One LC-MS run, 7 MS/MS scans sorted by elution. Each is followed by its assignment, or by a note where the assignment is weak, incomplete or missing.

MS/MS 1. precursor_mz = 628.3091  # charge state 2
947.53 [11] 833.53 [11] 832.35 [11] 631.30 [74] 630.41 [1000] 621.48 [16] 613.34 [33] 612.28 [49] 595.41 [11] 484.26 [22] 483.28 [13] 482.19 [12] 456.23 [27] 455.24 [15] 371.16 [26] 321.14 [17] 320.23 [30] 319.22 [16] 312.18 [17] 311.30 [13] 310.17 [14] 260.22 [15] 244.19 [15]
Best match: no confident match

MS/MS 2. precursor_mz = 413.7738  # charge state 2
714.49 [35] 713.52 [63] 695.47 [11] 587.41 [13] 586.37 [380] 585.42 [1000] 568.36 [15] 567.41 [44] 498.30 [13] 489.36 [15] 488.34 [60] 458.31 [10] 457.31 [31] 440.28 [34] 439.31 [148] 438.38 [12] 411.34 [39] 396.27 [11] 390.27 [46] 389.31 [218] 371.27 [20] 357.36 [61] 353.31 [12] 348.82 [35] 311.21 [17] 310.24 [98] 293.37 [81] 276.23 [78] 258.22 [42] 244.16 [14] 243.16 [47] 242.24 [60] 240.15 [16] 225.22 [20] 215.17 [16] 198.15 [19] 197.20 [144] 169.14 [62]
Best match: IKPVLEK (0.90)
Calculated monoisotopic mass: 825.5324 Da | Bond coverage: 5 of 6 | Order not fixed by the main ion series: E6-K7
Annotation: 225.22: b2-17, 242.24: b2, 258.22: y2-18, 276.23: y2, 293.37: y5^2, 357.36: y6^2, 371.27: y3-18, 389.31: y3, 390.27: y3 13C, 438.38: b4, 488.34: y4, 489.36: y4 13C, 567.41: y5-18, 585.42: y5, 586.37: y5 13C, 713.52: y6, 714.49: y6 13C

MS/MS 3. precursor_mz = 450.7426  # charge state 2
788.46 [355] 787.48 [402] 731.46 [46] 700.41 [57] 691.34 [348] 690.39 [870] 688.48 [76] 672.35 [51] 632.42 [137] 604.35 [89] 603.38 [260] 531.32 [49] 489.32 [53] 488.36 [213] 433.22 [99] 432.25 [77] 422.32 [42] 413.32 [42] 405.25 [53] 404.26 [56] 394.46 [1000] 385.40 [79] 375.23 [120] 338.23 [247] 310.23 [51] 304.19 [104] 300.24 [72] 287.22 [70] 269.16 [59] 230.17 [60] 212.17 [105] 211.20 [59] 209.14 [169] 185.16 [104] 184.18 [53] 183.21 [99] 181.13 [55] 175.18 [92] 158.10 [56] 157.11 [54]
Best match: LPSDIAER (0.99)
Calculated monoisotopic mass: 899.4712 Da | Bond coverage: 7 of 7 | Order not fixed by the main ion series: none
Annotation: 157.11: y1-18, 158.10: y1-17, 175.18: y1, 183.21: a2, 211.20: b2, 287.22: y2-17, 304.19: y2, 375.23: y3, 394.46: y7^2, 413.32: b4, 488.36: y4, 489.32: y4 13C, 603.38: y5, 604.35: y5 13C, 672.35: y6-18, 690.39: y6, 691.34: y6 13C, 787.48: y7

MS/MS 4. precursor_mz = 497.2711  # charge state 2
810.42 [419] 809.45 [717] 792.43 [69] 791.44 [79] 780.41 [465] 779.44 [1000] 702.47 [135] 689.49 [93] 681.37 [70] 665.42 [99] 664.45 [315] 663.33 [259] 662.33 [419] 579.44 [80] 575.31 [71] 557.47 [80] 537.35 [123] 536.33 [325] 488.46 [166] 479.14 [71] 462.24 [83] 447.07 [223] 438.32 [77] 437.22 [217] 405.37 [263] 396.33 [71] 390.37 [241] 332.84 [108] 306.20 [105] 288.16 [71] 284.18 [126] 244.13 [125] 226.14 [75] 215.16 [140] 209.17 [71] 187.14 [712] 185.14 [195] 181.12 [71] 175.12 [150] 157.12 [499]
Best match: TIDKVFDR (0.95)
Calculated monoisotopic mass: 992.5291 Da | Bond coverage: 6 of 7 | Order not fixed by the main ion series: F6-D7
Annotation: 157.12: y1-18, 175.12: y1, 187.14: a2, 215.16: b2, 332.84: y5^2, 390.37: y6^2, 437.22: y3, 438.32: y3 13C, 447.07: y7^2, 488.46: precursor-18^2, 536.33: y4, 537.35: y4 13C, 557.47: b5, 664.45: y5, 665.42: y5 13C, 779.44: y6, 780.41: y6 13C, 791.44: a7

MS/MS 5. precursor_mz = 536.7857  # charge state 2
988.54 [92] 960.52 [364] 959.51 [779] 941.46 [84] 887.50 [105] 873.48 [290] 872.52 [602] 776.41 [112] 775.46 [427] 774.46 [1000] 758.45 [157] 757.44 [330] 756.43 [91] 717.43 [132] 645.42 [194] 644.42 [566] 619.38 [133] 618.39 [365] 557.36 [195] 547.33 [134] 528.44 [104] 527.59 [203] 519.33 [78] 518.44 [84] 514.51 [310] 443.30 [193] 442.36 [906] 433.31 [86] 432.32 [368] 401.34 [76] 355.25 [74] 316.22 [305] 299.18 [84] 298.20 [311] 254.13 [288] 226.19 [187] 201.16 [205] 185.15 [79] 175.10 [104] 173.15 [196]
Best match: ISDLSDPIGR (0.99)
Calculated monoisotopic mass: 1071.5560 Da | Bond coverage: 7 of 9 | Order not fixed by the main ion series: P7-G9
Annotation: 173.15: a2, 175.10: y1, 201.16: b2, 298.20: b3-18, 316.22: b3, 401.34: a4, 442.36: y4, 443.30: y4 13C, 557.36: y5, 644.42: y6, 645.42: y6 13C, 757.44: y7, 758.45: y7 13C, 872.52: y8, 873.48: y8 13C, 941.46: y9-18, 959.51: y9, 960.52: y9 13C

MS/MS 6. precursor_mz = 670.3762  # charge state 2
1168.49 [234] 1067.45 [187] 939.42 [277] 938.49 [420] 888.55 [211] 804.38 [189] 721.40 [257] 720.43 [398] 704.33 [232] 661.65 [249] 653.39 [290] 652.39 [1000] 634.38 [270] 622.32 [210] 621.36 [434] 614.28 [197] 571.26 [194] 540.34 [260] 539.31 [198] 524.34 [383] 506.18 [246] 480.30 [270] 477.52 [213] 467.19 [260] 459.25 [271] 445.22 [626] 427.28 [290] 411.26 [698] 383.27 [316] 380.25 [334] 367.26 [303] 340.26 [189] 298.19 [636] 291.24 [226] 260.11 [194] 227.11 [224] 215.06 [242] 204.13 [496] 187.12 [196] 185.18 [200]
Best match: no peptide assigned

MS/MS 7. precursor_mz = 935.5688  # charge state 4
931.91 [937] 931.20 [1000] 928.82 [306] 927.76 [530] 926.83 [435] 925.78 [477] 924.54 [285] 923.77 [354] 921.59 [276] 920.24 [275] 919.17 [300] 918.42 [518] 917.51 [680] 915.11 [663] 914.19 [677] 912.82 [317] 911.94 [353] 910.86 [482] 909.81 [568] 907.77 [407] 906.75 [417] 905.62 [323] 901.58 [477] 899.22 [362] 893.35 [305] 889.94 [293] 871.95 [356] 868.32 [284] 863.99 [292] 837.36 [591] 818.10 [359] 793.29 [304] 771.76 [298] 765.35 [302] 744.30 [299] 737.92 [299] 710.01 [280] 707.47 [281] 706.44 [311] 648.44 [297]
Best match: no reliable match

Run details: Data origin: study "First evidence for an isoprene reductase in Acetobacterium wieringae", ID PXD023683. Conditions of this sample: organism: enrichment culture (Acetobacterium wieringae and Comamonas sp.); material: cells; medium: H2/bicarbonate minimal medium; treatment: no isoprene; time: 10 days. Proteins were digested with trypsin. Instrument used: Orbitrap Fusion Lumos. Fragmentation used: HCD. Fragment m/z values are accurate only to about 0.5.